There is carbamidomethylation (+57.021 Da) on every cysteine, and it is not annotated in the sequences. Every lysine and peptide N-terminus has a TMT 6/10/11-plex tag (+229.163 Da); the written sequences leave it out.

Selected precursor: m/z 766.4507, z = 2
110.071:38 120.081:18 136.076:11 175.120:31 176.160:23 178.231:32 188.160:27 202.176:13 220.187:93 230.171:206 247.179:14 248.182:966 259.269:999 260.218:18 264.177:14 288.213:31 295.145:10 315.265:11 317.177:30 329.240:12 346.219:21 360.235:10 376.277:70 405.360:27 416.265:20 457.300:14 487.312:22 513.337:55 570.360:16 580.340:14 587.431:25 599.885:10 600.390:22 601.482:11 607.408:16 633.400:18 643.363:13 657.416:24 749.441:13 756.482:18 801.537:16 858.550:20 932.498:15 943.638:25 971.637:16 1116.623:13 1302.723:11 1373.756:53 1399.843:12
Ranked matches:
#1 SVAIGVWIGTGSR - 90%
Elemental formula: C66[13C]4H115N18[15N]O19
Monoisotopic mass: 1530.8721 Da
Matched intensity: 12%
Protein's organism: Bacillus subtilis
Precursor neutral mass: 1530.887 Da
Peak labels:
- y1, 175.120
- intact tag, 230.171
- b2, 416.265
- b3, 487.312
- b4, 600.390
- b5, 657.416
- b6, 756.482
- y9, 932.498
- y11, 1116.623

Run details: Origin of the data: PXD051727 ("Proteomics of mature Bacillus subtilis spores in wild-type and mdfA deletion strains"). Sampled organism(s): Bacillus subtilis PY79. Sample conditions: strain: PY79; material: mature spores; extract: high pH reversed-phase peptide fraction; fraction: 8. Proteolysis was carried out with trypsin. The spectra were recorded on Orbitrap Fusion.